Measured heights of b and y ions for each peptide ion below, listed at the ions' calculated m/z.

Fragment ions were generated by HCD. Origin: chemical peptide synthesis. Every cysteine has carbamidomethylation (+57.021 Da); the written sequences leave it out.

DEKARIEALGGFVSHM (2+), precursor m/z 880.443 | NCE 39
150.058   4 "y1"
245.077   6 "b2"
287.117   100 "y2"
374.149   47 "y3"
444.209   6 "b4"
457.241   4 "b8++"
473.218   7 "y4"
513.783   2 "b9++"
570.804   10 "b11++"
600.310   11 "b5"
644.338   8 "b12++"
713.394   4 "b6"
734.329   3 "y7"
805.918   2 "b15++"
842.437   14 "b7"
913.474   9 "b8"
918.450   3 "y9"
1026.558   8 "b9"
1083.579   5 "b10"
1140.601   30 "b11"
1287.669   17 "b12"
1386.738   7 "b13"
1387.715   3 "y13"
1473.770   5 "b14"

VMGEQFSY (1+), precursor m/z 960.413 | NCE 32
182.081   30 "y1"
231.116   100 "b2"
269.113   57 "y2"
288.138   67 "b3"
416.182   17 "y3"
417.180   78 "b4"
544.240   20 "y4"
545.239   39 "b5"
692.307   24 "b6"

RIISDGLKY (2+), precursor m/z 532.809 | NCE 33
182.081   8 "y1"
310.176   25 "y2"
383.277   3 "b3"
442.272   1 "b8++"
470.309   1 "b4"
480.282   5 "y4"
585.336   28 "b5"
642.357   41 "b6"
755.441   100 "b7"
883.536   7 "b8"

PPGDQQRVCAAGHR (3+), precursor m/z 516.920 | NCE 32
175.119   9 "y1"
367.161   3 "b4"
527.770   3 "y9++"
591.799   16 "y10++"
649.313   4 "y11++"
671.304   2 "y6"
677.823   32 "y12++"
687.820   4 "b13++"
726.350   100 "y13++"
770.373   1 "y7"

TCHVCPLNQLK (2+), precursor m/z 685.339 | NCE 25
147.113   4 "y1"
262.086   5 "b2"
399.145   24 "b3"
498.213   18 "b4"
502.298   3 "y4"
554.800   100 "y9++"
555.745   13 "b9++"
612.287   5 "b10++"
634.816   12 "y10++"
658.244   20 "b5"
712.435   25 "y6"
872.466   47 "y7"
971.534   29 "y8"
1108.593   20 "y9"
1110.482   5 "b9"
1223.566   5 "b10"

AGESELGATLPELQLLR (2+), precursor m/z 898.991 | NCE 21
175.119   4 "y1"
258.108   2 "b3"
288.203   3 "y2"
345.140   2 "b4"
401.287   4 "y3"
474.183   11 "b5"
529.346   4 "y4"
587.267   19 "b6"
642.430   3 "y5"
644.289   8 "b7"
662.403   1 "y12++"
715.326   18 "b8"
770.441   3 "y14++"
771.472   1 "y6"
816.373   13 "b9"
868.525   100 "y7"
929.457   21 "b10"
981.609   26 "y8"
1082.657   40 "y9"
1153.694   16 "y10"
1210.715   53 "y11"
1268.637   2 "b13"
1323.799   17 "y12"
1396.695   1 "b14"
1452.842   2 "y13"
1509.780   1 "b15"
1622.864   2 "b16"

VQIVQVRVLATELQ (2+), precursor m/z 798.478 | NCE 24
147.076   97 "y1"
228.134   81 "b2"
260.160   100 "y2"
341.218   50 "b3"
389.203   22 "y3"
440.287   19 "b4"
461.795   2 "b8++"
490.251   36 "y4"
518.337   5 "b9++"
553.856   12 "b10++"
561.288   42 "y5"
568.345   10 "b5"
604.380   13 "b11++"
667.414   11 "b6"
668.901   58 "b12++"
674.372   10 "y6"
684.914   2 "y12++"
725.443   22 "b13++"
748.943   2 "y13++"
773.440   3 "y7"
823.515   9 "b7"
922.583   16 "b8"
929.541   17 "y8"
1028.610   11 "y9"
1035.667   64 "b9"
1106.704   44 "b10"
1156.668   22 "y10"
1207.752   31 "b11"
1255.737   22 "y11"
1336.795   51 "b12"
1368.821   22 "y12"
1449.879   40 "b13"

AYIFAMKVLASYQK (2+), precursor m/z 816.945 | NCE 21
147.113   46 "y1"
275.171   22 "y2"
438.235   13 "y3"
525.267   57 "y4"
566.297   22 "b5"
596.304   50 "y5"
643.352   57 "y11++"
697.338   17 "b6"
699.894   100 "y12++"
709.388   54 "y6"
924.501   26 "b8"
936.551   24 "y8"
1037.585   59 "b9"
1067.592   20 "y9"
1108.622   43 "b10"
1138.629   24 "y10"
1486.776   17 "b13"

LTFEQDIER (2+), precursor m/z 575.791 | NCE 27
175.119   6 "y1"
215.139   33 "b2"
304.162   7 "y2"
330.669   2 "y5++"
362.207   1 "b3"
395.190   2 "y6++"
417.246   9 "y3"
468.725   34 "y7++"
491.250   3 "b4"
519.249   10 "y8++"
532.273   18 "y4"
660.331   46 "y5"
734.336   1 "b6"
789.374   50 "y6"
936.442   100 "y7"
1037.490   26 "y8"

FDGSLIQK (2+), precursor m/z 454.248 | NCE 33
147.113   36 "y1"
263.103   41 "b2"
275.171   59 "y2"
320.124   7 "b3"
388.255   38 "y3"
407.156   3 "b4"
501.340   15 "y4"
520.240   3 "b5"
588.372   10 "y5"
645.393   100 "y6"
760.420   81 "y7"